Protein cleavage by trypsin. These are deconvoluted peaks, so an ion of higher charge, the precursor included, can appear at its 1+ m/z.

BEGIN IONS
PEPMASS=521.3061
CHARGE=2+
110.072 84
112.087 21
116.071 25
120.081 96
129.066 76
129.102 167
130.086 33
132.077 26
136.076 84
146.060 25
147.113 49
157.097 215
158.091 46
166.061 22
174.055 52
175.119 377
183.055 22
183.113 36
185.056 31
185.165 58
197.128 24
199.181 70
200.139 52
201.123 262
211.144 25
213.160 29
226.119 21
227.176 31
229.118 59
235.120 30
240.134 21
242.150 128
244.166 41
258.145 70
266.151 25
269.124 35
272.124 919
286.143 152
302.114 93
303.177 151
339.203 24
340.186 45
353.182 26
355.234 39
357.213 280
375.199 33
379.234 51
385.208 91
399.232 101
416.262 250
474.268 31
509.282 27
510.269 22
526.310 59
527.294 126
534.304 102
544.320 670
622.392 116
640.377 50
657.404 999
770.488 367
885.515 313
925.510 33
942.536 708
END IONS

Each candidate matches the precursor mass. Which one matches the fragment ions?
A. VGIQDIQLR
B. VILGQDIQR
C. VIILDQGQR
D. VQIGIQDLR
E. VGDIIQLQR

Chosen: E (VGDIIQLQR). Matched b and y ions per candidate: 5 for A, 6 for B, 4 for C, 3 for D and 11 for E.

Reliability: 99%
Annotation: [(657.40, "y5"), (272.12, "b3"), (942.54, "y8"), (544.32, "y4"), (175.12, "y1"), (770.49, "y6"), (885.52, "y7"), (357.21, "a4"), (201.12, "internal DI-CO"), (416.26, "y3"), (157.10, "b2"), (129.10, "a2"), (303.18, "y2"), (242.15, "internal IQ"), (527.29, "y4-NH3"), (399.23, "y3-NH3"), (385.21, "b4"), (199.18, "internal II-CO"), (229.12, "internal DI"), (526.31, "y4-H2O"), (640.38, "y5-NH3"), (158.09, "y1-NH3"), (355.23, "internal IIQ"), (925.51, "y8-NH3"), (227.18, "internal II"), (112.09, "imm(R-NH3)")]